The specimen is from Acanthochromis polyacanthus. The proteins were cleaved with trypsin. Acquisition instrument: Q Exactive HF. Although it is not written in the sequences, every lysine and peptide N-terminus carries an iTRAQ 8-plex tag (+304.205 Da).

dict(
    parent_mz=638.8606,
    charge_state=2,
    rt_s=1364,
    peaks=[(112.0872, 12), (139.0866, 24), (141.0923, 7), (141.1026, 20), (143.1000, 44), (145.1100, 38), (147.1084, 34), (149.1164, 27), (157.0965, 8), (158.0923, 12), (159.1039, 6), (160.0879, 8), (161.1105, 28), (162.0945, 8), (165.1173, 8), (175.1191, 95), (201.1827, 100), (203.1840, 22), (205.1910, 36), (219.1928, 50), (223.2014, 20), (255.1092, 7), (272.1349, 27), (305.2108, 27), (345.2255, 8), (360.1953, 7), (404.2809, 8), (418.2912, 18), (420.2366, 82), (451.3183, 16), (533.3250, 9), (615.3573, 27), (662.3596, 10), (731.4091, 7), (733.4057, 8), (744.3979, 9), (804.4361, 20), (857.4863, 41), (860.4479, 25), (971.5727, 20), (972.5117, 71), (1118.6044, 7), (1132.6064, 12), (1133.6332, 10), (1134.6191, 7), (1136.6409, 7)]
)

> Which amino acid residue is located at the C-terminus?
R = arginine.

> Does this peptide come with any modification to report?
No modification to report.

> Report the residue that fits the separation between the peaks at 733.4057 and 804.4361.
Observed difference: 71.0304. Matching residue: alanine (A). Residue mass: 71.0371.

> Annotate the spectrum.
112.0872 imm(R-NH3), 158.0923 y1-NH3, 175.1191 y1, 272.1349 y2-NH3, 305.2108 whole tag, 360.1953 y3, 420.2366 b1, 533.3250 b2, 615.3573 y6, 662.3596 b3, 733.4057 b4, 744.3979 y7, 804.4361 b5, 857.4863 y8

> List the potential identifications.
  DLEAALANR - very strong

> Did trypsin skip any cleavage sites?
None were missed.